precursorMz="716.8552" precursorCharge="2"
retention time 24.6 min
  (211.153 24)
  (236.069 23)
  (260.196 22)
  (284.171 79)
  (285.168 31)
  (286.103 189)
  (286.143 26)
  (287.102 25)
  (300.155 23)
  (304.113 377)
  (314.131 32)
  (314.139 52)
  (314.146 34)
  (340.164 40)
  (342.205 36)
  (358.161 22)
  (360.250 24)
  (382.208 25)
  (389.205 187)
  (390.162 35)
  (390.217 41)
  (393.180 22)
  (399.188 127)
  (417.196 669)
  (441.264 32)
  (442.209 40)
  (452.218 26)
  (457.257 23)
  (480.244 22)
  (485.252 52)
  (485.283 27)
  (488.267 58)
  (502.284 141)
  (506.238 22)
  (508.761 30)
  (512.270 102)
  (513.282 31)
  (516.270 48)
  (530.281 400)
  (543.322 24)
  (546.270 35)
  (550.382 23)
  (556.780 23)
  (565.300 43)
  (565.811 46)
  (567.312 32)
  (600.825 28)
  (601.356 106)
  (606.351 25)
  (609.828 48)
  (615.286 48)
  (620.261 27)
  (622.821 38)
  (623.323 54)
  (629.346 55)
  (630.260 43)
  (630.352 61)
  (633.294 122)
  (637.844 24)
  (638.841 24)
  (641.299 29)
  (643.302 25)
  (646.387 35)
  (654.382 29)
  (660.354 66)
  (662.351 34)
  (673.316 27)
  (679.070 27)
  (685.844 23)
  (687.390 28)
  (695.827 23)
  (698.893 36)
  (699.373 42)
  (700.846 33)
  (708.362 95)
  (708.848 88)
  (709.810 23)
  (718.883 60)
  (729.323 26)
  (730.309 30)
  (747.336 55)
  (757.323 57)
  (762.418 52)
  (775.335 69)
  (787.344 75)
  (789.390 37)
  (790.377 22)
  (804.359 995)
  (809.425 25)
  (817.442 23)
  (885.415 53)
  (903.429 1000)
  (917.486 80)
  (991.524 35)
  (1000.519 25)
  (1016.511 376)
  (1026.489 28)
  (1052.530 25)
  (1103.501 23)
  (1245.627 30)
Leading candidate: STDLIVGNSFDHK
Match confidence: 0.99
Modified residues: none; Chemical formula: C62H97N17O22; Calculated mass: 1431.6994 Da; Bond coverage: 9 of 12; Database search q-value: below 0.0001; Stretches of unproven order: S1-T2, F10-D11, H12-K13
Labelled peaks:
* 284.171 = y2
* 286.103 = b3-H2O
* 304.113 = b3
* 389.205 = a4
* 399.188 = b4-H2O
* 417.196 = b4
* 452.218 = y8++
* 502.284 = a5
* 508.761 = y9++
* 512.270 = b5-H2O
* 530.281 = b5
* 546.270 = y4
* 565.300 = y10++
* 601.356 = a6
* 615.286 = y5-H2O
* 622.821 = y11++
* 623.323 = y11++ M+1
* 629.346 = b6
* 633.294 = y5
* 729.323 = y6-H2O
* 730.309 = y6-NH3
* 747.336 = y6
* 804.359 = y7
* 885.415 = y8-H2O
* 903.429 = y8
* 1016.511 = y9

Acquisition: The specimen is from Flavobacterium sp. F52. The sample: strain: DSM2064 (UW101); material: whole cells; medium: minimal A medium with xyloglucan. The protease here was trypsin. The spectra were recorded on Orbitrap Fusion.